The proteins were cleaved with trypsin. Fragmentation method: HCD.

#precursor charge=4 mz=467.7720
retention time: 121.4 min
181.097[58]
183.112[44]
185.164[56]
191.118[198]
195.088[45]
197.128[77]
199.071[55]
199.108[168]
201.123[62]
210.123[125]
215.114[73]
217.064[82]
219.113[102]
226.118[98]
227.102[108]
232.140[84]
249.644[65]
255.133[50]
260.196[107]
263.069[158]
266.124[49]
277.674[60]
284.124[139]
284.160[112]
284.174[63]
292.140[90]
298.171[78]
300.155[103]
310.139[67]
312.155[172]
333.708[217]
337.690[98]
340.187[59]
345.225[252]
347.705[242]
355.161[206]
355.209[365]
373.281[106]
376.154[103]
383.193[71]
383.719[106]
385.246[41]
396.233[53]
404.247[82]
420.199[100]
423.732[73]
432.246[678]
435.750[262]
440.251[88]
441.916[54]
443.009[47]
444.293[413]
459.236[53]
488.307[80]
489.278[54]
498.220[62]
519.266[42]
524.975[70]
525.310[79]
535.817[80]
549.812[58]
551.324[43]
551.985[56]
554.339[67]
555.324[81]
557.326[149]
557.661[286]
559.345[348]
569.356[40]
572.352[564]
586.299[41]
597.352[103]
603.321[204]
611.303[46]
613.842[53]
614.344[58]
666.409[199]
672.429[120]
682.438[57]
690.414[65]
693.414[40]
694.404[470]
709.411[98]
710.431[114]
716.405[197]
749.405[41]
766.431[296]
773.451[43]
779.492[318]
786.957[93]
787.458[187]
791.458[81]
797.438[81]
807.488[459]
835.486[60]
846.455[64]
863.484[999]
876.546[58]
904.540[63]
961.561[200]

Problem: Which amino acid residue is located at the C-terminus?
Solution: Residue: arginine (R).

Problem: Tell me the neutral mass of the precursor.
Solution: The value is 1867.059 Da, the product of (m/z − 1.00728) and 4.

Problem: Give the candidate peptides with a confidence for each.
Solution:
* TPPPRFPVIPGHQVIGR (prob. 99%)

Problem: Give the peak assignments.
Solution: y2 = 232.14 | y3 = 345.23 | y4 = 444.29 | y5 = 572.35 | y6 = 709.41 | y6²⁺ = 355.21 | y7 = 766.43 | y7²⁺ = 383.72 | y8 = 863.48 | y8²⁺ = 432.25 | y14²⁺ = 786.96 | y14³⁺ = 524.98 | y15²⁺ = 835.49 | y15³⁺ = 557.33 | b2 = 199.11 | y2-NH3 = 215.11 | y5-NH3 = 555.32 | y7-NH3 = 749.41 | y8-NH3 = 846.46 | y8-NH3²⁺ = 423.73 | b2-H2O = 181.10 | internal PGH = 292.14 | internal PGHQ = 420.20 | internal PGHQV = 519.27 | internal PRFPV = 597.35 | internal PPRFPV = 694.40 | internal PRFPVI = 710.43 | y14³⁺+i = 525.31 | y15³⁺+i = 557.66
Probably mixed in: M(ox)DIADLLK [z=2] - y2 = 260.20 | b2 = 263.07 | y3 = 373.28 | b3 = 376.15 | y4 = 488.31 | y5 = 559.35 | y6 = 672.43 | y7 = 787.46